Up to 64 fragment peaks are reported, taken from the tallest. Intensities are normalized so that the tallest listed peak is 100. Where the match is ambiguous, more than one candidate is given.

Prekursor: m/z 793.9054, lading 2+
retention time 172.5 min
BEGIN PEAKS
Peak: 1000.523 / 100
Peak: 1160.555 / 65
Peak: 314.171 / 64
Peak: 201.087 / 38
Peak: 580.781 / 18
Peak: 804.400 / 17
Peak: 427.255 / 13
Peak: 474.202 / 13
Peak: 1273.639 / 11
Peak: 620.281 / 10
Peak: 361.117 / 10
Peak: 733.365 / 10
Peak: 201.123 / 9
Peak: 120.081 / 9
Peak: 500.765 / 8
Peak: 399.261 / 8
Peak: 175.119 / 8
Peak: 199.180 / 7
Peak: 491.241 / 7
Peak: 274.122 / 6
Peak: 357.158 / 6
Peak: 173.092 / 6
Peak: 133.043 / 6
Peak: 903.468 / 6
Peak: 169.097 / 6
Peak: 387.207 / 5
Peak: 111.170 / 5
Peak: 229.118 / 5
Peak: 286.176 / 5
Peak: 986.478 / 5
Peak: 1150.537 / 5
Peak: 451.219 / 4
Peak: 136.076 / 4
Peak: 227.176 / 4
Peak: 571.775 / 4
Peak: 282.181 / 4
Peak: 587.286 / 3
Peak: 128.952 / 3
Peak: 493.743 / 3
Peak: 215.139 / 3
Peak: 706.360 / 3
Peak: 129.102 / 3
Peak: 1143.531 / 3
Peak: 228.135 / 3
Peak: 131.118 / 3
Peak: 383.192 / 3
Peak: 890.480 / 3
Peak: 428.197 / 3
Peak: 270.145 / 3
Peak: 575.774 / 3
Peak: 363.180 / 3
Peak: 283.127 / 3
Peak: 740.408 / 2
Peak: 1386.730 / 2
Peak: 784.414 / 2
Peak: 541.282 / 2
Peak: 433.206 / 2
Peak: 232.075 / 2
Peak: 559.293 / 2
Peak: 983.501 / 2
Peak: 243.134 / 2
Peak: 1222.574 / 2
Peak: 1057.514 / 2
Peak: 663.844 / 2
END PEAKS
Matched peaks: 133.043 -> immonium C(cam), 173.092 -> a2, 175.119 -> y1, 199.180 -> int LI-CO, 201.087 -> b2, 215.139 -> int EL-CO, 227.176 -> int LI, 243.134 -> int EL, 274.122 -> int IC[Carbamidomethyl], 286.176 -> a3, 314.171 -> b3, 357.158 -> int C[Carbamidomethyl]PV, 363.180 -> y3, 387.207 -> int LIC[Carbamidomethyl], 399.261 -> a4, 427.255 -> b4, 428.197 -> int C[Carbamidomethyl]PVA, 491.241 -> y4, 500.765 -> y9^2, 559.293 -> a5, 571.775 -> y10-H2O^2, 580.781 -> y10^2, 587.286 -> b5, 620.281 -> y5, 733.365 -> y6, 804.400 -> y7, 903.468 -> y8, 983.501 -> y9-NH3, 1000.523 -> y9, 1143.531 -> y10-NH3, 1160.555 -> y10, 1273.639 -> y11, 1386.730 -> y12
Best candidate: AELIC[Carbamidomethyl]PVAIEQGMR - 99%
PTMs: carbamidomethylation on C5
Formula: C67H115N19O21S2
Calculated mass: 1585.7956 Da
Intensity explained: 78%
Cleavages seen: 11 of 13
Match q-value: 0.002
Order not fixed by the main ion series: A1-E2, G12-M13

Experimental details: Experimental condition: organism: Synechococcus; treatment: cyanophage infection. Digestion protease: trypsin. Note that the data were acquired on Q Exactive with HCD fragmentation.